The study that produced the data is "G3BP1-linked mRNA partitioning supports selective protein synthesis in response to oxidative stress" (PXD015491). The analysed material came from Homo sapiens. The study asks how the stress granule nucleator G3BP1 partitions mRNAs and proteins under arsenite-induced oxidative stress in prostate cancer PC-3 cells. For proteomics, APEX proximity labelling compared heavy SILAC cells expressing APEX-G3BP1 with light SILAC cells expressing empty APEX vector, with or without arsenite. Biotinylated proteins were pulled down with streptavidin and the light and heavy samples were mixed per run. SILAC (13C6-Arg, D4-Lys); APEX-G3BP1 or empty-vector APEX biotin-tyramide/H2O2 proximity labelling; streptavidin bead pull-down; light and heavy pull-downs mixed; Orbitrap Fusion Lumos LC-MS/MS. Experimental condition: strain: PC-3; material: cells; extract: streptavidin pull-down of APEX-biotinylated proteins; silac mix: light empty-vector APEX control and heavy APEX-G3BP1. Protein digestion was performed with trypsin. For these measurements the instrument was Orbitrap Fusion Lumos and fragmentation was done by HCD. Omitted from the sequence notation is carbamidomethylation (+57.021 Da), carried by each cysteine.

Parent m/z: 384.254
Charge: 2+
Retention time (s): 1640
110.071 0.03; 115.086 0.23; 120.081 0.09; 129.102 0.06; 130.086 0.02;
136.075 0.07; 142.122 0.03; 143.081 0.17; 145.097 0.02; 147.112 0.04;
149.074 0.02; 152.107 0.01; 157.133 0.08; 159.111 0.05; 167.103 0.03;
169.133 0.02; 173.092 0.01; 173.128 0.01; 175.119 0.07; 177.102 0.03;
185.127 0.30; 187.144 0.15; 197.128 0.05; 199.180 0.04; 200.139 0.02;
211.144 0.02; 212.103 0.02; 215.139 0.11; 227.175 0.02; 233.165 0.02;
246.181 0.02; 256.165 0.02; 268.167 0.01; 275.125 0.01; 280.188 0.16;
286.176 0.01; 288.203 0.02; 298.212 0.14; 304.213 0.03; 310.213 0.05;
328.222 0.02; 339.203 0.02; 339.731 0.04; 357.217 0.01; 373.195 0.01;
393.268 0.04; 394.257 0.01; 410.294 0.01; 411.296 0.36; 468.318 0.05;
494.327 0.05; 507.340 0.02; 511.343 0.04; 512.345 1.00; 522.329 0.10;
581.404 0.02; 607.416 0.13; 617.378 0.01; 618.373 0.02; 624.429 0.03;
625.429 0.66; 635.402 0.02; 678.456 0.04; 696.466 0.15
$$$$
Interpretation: AALTIIR[Label:13C(6)15N(4)]
Assignment confidence: 0.70
Other contenders: AAITILR[Label:13C(6)15N(4)] [0.30]
Assigned peaks, assuming the first: 185.127: y1; 298.212: y2; 411.296: y3; 512.345: y4; 625.429: y5; 696.466: y6; 143.081: b2; 256.165: b3; 357.217: b4; 607.416: y5-H2O; 304.213: y5-H2O(2+); 678.456: y6-H2O; 339.731: y6-H2O(2+); 339.203: b4-H2O; 115.086: a2; 187.144: int(LT-CO); 197.128: int(LT-H2O); 199.180: int(II-CO); 215.139: int(LT); 227.175: int(II); 268.167: int(ALT-H2O); 286.176: int(ALT); 310.213: int(LTI-H2O); 328.222: int(LTI)